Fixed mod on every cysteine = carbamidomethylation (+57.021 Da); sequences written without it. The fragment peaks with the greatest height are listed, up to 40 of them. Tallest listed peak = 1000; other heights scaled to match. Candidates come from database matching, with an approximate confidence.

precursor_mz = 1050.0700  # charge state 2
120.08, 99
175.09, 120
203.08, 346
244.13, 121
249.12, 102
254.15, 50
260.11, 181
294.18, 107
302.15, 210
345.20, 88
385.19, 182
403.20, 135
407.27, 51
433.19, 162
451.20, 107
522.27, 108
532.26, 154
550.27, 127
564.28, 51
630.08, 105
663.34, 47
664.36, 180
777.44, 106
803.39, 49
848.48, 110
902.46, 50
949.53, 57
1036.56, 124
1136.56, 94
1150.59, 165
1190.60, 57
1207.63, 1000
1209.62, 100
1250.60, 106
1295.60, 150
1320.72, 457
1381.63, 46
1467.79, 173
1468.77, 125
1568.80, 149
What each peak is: 294.18 is y2 +FK | 407.27 is y3 +L | 664.36 is y5 +QE | 777.44 is y6 +I | 848.48 is y7 +A | 1036.56 is y9 +ST | 1207.63 is y11 +GN | 1320.72 is y12 +I | 1467.79 is y13 +F | 949.53 is b9 | 1150.59 is b11 +NS | 1190.60 is y11-NH3 | 249.12 is TF internal | 120.08 is imm F
Best candidate: LKMSATFIGNSTAIQELFK
Estimated confidence: confident
Alternative assignments: -
PTMs: none | Bond coverage: 11 of 18 | Order taken from the database: L1-T6, Q15-E16, F18-K19

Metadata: Source organism: Homo sapiens. Recorded for this sample: material: formalin-fixed paraffin-embedded tumor tissue; clinical group: diffuse large B-cell lymphoma; mixed: patient tumor and super-SILAC cell line standard; extract: tryptic peptides, strong anion exchange fractionation. Fragmented by HCD.